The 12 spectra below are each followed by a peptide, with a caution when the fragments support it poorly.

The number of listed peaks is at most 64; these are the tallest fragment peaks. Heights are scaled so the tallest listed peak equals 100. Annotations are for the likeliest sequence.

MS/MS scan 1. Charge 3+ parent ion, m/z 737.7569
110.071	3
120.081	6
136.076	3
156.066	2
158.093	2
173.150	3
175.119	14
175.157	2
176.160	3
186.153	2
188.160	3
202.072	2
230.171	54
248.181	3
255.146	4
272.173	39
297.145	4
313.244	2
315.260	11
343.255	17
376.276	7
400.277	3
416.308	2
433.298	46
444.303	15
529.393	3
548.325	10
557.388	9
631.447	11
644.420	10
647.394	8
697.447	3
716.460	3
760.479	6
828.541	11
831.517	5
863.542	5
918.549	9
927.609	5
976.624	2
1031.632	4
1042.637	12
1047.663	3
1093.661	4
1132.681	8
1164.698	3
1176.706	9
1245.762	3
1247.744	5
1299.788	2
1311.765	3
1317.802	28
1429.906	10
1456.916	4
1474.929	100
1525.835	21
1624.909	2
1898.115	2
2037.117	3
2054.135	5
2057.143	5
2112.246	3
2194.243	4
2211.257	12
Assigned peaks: {"175.119": "y_1", "631.447": "y_3", "1093.661": "y_7", "1164.698": "y_8", "1311.765": "y_9", "444.303": "b_2", "158.093": "y_1-NH3", "416.308": "a_2", "2211.257": "precursor", "120.081": "Imm-F", "230.171": "cleaved tag"}
Suggested sequence: [+229.1629]-TLNNK[+100.0160]FASFIDK[+229.1629]VR - 35%
Measured neutral mass: 2210.249 Da

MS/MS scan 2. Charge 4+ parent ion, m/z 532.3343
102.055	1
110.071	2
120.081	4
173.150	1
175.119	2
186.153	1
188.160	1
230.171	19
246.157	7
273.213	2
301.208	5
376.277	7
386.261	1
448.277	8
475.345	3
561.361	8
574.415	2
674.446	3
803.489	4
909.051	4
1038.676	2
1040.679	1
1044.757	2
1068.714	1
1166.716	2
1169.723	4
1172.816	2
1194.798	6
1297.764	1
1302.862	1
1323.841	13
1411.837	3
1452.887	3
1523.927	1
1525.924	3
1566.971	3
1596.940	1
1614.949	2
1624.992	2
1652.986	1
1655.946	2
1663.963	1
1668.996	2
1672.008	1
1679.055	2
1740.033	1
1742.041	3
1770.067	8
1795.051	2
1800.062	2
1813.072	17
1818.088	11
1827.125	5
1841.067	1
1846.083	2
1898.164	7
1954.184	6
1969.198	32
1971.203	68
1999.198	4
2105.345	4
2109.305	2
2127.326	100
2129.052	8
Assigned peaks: {"376.277": "y_1", "475.345": "y_2", "574.415": "y_3", "1044.757": "y_5", "1172.816": "y_6", "1323.841": "y_7", "1452.887": "y_8", "1679.055": "y_10", "301.208": "b_1", "448.277": "b_2", "561.361": "b_3", "674.446": "b_4", "803.489": "b_5", "273.213": "a_1", "102.055": "Imm-E", "120.081": "Imm-F", "230.171": "cleaved tag"}
Suggested sequence: [+229.1629]-AFLIEEQK[+229.1629]IVVK[+229.1629] and a sodium ion in place of a proton (+21.982 Da), position not fixed by the fragments - 90%
Protein's organism: Homo sapiens | Measured neutral mass: 2125.308 Da

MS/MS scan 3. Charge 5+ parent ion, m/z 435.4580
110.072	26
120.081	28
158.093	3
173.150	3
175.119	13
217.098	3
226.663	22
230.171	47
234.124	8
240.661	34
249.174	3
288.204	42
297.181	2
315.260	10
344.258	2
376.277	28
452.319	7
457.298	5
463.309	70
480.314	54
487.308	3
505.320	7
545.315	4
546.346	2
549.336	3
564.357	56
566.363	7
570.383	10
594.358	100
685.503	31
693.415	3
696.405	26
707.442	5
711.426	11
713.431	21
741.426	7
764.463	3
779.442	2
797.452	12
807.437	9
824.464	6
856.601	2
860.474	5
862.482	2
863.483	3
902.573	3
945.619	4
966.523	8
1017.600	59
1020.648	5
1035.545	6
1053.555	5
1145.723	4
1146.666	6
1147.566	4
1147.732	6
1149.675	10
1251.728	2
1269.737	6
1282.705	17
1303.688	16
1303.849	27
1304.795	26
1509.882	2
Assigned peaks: {"376.277": "y_1", "505.320": "y_2", "1020.648": "y_5", "457.298": "b_2", "570.383": "b_3", "707.442": "b_4", "764.463": "b_5", "966.523": "b_7", "1053.555": "b_8", "1509.882": "b_10", "487.308": "y_2-H2O", "1035.545": "b_8-H2O", "110.072": "Imm-H", "230.171": "cleaved tag"}
Suggested sequence: [+229.1629]-NIIHGSDSVK[+229.1629]SAEK[+229.1629] selected as M+1 - 90%
Calculated mass: 2171.2519 Da | Measured neutral mass: 2172.254 Da (M+1 peak)

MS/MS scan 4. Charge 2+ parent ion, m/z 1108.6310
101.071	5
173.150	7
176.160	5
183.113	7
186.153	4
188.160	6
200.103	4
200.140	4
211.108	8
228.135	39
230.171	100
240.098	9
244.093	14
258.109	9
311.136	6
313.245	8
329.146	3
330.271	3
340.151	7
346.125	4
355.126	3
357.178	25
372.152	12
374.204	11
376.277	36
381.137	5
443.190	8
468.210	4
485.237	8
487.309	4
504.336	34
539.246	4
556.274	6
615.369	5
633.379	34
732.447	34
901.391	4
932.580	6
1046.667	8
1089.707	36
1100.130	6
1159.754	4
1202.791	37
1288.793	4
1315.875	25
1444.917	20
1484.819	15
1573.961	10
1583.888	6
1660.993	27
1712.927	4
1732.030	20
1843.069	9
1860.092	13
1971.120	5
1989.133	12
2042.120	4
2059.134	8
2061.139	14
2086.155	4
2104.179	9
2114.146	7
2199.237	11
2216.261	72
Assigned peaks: {"376.277": "y_1", "504.336": "y_2", "633.379": "y_3", "732.447": "y_4", "1089.707": "y_5", "1202.791": "y_6", "1315.875": "y_7", "1444.917": "y_8", "1573.961": "y_9", "1660.993": "y_10", "1732.030": "y_11", "1860.092": "y_12", "1989.133": "y_13", "228.135": "b_2", "357.178": "b_3", "485.237": "b_4", "556.274": "b_5", "901.391": "b_8", "1484.819": "b_11", "1583.888": "b_12", "1712.927": "b_13", "487.309": "y_2-NH3", "615.369": "y_3-H2O", "1843.069": "y_12-NH3", "1971.120": "y_13-H2O", "2086.155": "y_14-NH3", "211.108": "b_2-NH3", "340.151": "b_3-NH3", "468.210": "b_4-NH3", "539.246": "b_5-NH3", "200.140": "a_2", "1100.130": "precursor-NH3^2", "2216.261": "precursor", "200.103": "internal QA", "240.098": "internal EQ-H2O", "244.093": "internal NE", "258.109": "internal EQ", "311.136": "internal EQA-H2O", "329.146": "internal EQA", "346.125": "internal SEE", "372.152": "internal NEQ", "443.190": "internal NEQA", "101.071": "Imm-Q", "230.171": "cleaved tag"}
Suggested sequence: LNEQASEEILK[+229.1629]VEQK[+229.1629] - 99%
Calculated mass: 2215.2466 Da | Protein's organism: Homo sapiens | Measured neutral mass: 2215.247 Da

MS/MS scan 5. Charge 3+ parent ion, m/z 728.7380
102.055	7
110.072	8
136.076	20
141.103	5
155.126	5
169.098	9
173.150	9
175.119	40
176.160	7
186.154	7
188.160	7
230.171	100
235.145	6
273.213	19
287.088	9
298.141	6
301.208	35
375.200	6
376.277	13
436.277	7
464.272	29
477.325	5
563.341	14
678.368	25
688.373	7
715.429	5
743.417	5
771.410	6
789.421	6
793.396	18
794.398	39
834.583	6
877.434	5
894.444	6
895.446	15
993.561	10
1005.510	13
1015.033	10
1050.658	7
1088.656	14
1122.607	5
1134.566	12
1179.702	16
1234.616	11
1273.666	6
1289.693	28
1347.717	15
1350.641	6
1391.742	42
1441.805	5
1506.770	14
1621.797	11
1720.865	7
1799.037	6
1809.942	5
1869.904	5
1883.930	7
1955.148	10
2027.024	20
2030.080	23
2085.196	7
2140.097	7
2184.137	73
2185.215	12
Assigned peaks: {"376.277": "y_1", "477.325": "y_2", "834.583": "y_3", "1050.658": "y_5", "1179.702": "y_6", "1441.805": "y_8", "743.417": "b_4", "1005.510": "b_6", "1350.641": "b_9", "102.055": "Imm-E", "230.171": "cleaved tag"}
Suggested sequence: [+229.1629]-EGVK[+100.0160]FDESEK[+229.1629]TK[+229.1629] - 35%
Measured neutral mass: 2183.192 Da

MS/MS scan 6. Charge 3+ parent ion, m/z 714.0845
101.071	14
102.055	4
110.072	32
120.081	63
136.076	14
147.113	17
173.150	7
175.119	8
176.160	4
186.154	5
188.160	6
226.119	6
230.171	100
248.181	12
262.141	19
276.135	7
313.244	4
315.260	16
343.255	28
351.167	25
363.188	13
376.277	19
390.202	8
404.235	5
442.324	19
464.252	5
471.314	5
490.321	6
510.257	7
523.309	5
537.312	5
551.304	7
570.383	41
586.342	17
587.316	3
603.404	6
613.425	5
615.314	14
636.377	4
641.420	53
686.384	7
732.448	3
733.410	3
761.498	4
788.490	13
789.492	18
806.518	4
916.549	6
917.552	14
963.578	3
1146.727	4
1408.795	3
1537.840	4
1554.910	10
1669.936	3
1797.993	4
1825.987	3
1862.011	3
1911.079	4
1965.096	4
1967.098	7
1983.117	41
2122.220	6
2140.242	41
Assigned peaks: {"376.277": "y_1", "490.321": "y_2", "603.404": "y_3", "732.448": "y_4", "1146.727": "y_6", "1554.910": "y_9", "1669.936": "y_10", "1797.993": "y_11", "343.255": "b_1", "471.314": "b_2", "586.342": "b_3", "733.410": "b_4", "1408.795": "b_8", "1537.840": "b_9", "315.260": "a_1", "2140.242": "precursor", "101.071": "Imm-Q", "102.055": "Imm-E", "120.081": "Imm-F", "230.171": "cleaved tag"}
Suggested sequence: [+229.1629]-LQDFFNGK[+229.1629]ELNK[+229.1629] - 99%
Calculated mass: 2139.2297 Da | Measured neutral mass: 2139.232 Da

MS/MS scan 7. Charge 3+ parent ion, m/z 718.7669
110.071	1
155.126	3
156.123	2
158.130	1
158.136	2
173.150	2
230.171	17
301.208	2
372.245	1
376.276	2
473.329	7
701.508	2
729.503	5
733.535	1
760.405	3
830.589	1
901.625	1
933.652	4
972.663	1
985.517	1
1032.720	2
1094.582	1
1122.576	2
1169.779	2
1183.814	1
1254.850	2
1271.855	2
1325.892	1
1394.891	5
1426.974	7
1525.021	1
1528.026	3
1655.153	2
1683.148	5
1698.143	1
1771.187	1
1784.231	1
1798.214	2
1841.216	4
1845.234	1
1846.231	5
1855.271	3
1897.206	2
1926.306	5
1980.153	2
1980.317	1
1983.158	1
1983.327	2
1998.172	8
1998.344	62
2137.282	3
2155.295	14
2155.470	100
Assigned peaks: {"376.276": "y_1", "733.535": "y_2", "933.652": "y_4", "1032.720": "y_5", "1169.779": "y_6", "1394.891": "y_9", "760.405": "b_5", "985.517": "b_8", "1122.576": "b_9", "1094.582": "a_9", "110.071": "Imm-H", "230.171": "cleaved tag"}
Suggested sequence: EESGK[+229.1629]PGAHVTVK[+229.1629]K[+229.1629] - 90%
Calculated mass: 2153.2777 Da | Protein's organism: Homo sapiens | Measured neutral mass: 2153.279 Da

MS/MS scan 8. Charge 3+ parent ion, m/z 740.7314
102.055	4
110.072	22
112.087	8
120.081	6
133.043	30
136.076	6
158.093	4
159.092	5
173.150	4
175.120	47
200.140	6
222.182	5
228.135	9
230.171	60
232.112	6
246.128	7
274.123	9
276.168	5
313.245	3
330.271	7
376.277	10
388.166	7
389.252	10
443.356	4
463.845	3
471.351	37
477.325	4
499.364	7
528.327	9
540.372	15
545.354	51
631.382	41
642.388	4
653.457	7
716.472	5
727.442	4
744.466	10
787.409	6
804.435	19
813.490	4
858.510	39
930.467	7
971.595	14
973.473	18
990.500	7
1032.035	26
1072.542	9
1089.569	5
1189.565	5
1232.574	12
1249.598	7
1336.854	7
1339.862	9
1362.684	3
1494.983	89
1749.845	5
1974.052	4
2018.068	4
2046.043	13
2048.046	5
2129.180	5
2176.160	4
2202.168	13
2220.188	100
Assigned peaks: {"175.120": "y_1", "276.168": "y_2", "389.252": "y_3", "545.354": "y_4", "804.435": "y_7", "990.500": "y_9", "1089.569": "y_10", "1249.598": "y_11", "1362.684": "y_12", "1749.845": "y_15", "471.351": "b_2", "631.382": "b_3", "744.466": "b_4", "858.510": "b_5", "971.595": "b_6", "158.093": "y_1-NH3", "528.327": "y_4-NH3", "787.409": "y_7-NH3", "973.473": "y_9-NH3", "1072.542": "y_10-NH3", "1232.574": "y_11-NH3", "727.442": "b_4-NH3", "330.271": "a_1", "443.356": "a_2", "716.472": "a_4", "2220.188": "precursor", "200.140": "internal LN-CO", "228.135": "internal LN", "246.128": "internal LC[+57.0215]-CO", "274.123": "internal LC[+57.0215]", "388.166": "internal C[+57.0215]LN", "102.055": "Imm-E", "112.087": "Imm-R-NH3", "133.043": "Imm-C(cam)", "230.171": "cleaved tag"}
Suggested sequence: [+229.1629]-KLC[+57.0215]LNIC[+57.0215]VGESGDRLTR - 55% / K[+229.1629]LC[+57.0215]LNIC[+57.0215]VGESGDRLTR - 40%
Protein's organism: Homo sapiens | Measured neutral mass: 2219.172 Da

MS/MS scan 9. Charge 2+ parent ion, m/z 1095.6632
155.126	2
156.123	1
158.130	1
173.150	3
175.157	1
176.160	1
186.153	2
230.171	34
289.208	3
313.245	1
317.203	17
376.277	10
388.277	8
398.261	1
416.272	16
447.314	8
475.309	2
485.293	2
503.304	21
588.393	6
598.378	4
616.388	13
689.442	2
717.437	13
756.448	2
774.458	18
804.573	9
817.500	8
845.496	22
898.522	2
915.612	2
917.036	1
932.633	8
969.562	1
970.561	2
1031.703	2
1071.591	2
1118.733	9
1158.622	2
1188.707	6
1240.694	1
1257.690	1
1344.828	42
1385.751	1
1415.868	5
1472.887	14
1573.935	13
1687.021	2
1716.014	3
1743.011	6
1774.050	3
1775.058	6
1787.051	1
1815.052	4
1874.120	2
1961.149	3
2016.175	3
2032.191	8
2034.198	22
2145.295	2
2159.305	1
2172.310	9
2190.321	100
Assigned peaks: {"376.277": "y_1", "447.314": "y_2", "804.573": "y_3", "932.633": "y_4", "1031.703": "y_5", "1118.733": "y_6", "1344.828": "y_8", "1415.868": "y_9", "1472.887": "y_10", "1573.935": "y_11", "1687.021": "y_12", "1774.050": "y_13", "317.203": "b_1", "416.272": "b_2", "503.304": "b_3", "616.388": "b_4", "717.437": "b_5", "774.458": "b_6", "845.496": "b_7", "1071.591": "b_9", "1158.622": "b_10", "1257.690": "b_11", "1385.751": "b_12", "1743.011": "b_13", "915.612": "y_4-NH3", "398.261": "b_2-H2O", "485.293": "b_3-H2O", "598.378": "b_4-H2O", "756.448": "b_6-H2O", "898.522": "b_14-H2O^2", "289.208": "a_1", "388.277": "a_2", "475.309": "a_3", "588.393": "a_4", "689.442": "a_5", "817.500": "a_7", "230.171": "cleaved tag", "1775.058": "y_13 13C"}
Suggested sequence: [+229.1629]-SVSLTGAPESVQK[+229.1629]AK[+229.1629] selected as M+1 - 99%
Calculated mass: 2188.3036 Da | Protein's organism: Homo sapiens | Measured neutral mass: 2189.312 Da (M+1 peak)

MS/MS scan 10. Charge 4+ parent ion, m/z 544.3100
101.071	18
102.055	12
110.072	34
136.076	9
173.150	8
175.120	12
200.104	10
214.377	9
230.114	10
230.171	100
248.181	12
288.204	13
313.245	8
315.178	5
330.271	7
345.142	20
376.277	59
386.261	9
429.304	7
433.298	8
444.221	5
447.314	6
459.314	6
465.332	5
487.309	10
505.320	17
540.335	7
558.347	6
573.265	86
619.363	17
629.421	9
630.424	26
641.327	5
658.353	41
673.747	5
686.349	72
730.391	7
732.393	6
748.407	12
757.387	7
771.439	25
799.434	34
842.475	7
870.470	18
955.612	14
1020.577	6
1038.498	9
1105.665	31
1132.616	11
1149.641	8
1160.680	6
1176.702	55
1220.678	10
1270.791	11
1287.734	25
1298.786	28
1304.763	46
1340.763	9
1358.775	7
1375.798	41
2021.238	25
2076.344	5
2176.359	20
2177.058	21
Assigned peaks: {"376.277": "y_1", "505.320": "y_2", "619.363": "y_3", "748.407": "y_4", "1105.665": "y_5", "1176.702": "y_6", "1304.763": "y_7", "1375.798": "y_8", "315.178": "b_3", "444.221": "b_4", "573.265": "b_5", "686.349": "b_6", "799.434": "b_7", "870.470": "b_8", "487.309": "y_2-H2O", "730.391": "y_4-H2O", "1287.734": "y_7-NH3", "1358.775": "y_8-NH3", "658.353": "a_6", "771.439": "a_7", "842.475": "a_8", "200.104": "internal AQ", "429.304": "internal AK[+229.1629]", "540.335": "internal AK[+229.1629]E-H2O", "558.347": "internal AK[+229.1629]E", "101.071": "Imm-Q", "102.055": "Imm-E", "230.171": "cleaved tag"}
Suggested sequence: ASREEILAQAK[+229.1629]ENEK[+229.1629] - 99%
Calculated mass: 2173.2108 Da | Protein's organism: Homo sapiens | Measured neutral mass: 2173.211 Da

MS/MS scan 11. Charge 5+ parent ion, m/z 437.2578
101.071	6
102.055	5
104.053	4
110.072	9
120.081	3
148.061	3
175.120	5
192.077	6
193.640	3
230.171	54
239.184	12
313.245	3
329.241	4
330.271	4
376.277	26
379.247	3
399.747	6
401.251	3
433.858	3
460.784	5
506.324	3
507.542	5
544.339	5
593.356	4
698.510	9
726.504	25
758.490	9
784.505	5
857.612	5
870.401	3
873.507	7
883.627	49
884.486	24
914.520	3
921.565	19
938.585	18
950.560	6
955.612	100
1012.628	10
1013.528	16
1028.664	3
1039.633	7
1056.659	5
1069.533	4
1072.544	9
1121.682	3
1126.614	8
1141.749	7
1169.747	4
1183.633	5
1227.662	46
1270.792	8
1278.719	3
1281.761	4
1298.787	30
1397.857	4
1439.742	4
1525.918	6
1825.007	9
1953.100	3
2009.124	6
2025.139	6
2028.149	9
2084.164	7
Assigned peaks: none
Suggested sequence: unidentified
Measured neutral mass: 2181.253 Da

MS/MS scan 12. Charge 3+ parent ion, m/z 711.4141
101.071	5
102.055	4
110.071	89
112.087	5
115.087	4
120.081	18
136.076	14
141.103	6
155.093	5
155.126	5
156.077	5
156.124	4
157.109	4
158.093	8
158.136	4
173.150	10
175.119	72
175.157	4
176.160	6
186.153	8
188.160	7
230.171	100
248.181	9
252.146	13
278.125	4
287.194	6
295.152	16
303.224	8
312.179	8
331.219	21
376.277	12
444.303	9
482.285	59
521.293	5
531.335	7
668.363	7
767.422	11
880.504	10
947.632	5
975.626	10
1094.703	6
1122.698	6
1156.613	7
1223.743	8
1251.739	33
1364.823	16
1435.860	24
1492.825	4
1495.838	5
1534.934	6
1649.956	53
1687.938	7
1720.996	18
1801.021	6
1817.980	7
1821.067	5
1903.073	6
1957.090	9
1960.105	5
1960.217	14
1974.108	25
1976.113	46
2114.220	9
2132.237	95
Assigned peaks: {"175.119": "y_1", "312.179": "y_2", "482.285": "y_4", "767.422": "y_7", "880.504": "y_8", "1156.613": "y_10", "1687.938": "y_13", "1801.021": "y_14", "331.219": "b_1", "444.303": "b_2", "531.335": "b_3", "975.626": "b_5", "1122.698": "b_6", "1251.739": "b_7", "1364.823": "b_8", "1435.860": "b_9", "1534.934": "b_10", "1649.956": "b_11", "1720.996": "b_12", "157.109": "y_1-H2O", "158.093": "y_1-NH3", "295.152": "y_2-NH3", "303.224": "a_1", "947.632": "a_5", "1094.703": "a_6", "1223.743": "a_7", "102.055": "Imm-E", "110.071": "Imm-H", "112.087": "Imm-R-NH3", "120.081": "Imm-F", "230.171": "cleaved tag"}
Suggested sequence: [+229.1629]-TLSSK[+229.1629]FELAVDAVHR selected as M+1 - 99%
Calculated mass: 2130.2203 Da | Protein's organism: Homo sapiens | Measured neutral mass: 2131.220 Da (M+1 peak)

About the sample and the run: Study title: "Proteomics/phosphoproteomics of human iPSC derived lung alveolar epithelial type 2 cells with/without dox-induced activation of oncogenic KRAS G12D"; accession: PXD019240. The sample was prepared from Homo sapiens. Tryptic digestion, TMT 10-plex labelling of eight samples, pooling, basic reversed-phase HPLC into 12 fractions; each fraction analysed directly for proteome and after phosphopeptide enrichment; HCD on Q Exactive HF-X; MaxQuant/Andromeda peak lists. Proteolysis was carried out with trypsin. Data acquired on Q Exactive HF-X. Peaks come from MaxQuant's processed lists, in which most multiply charged fragments are given as 1+.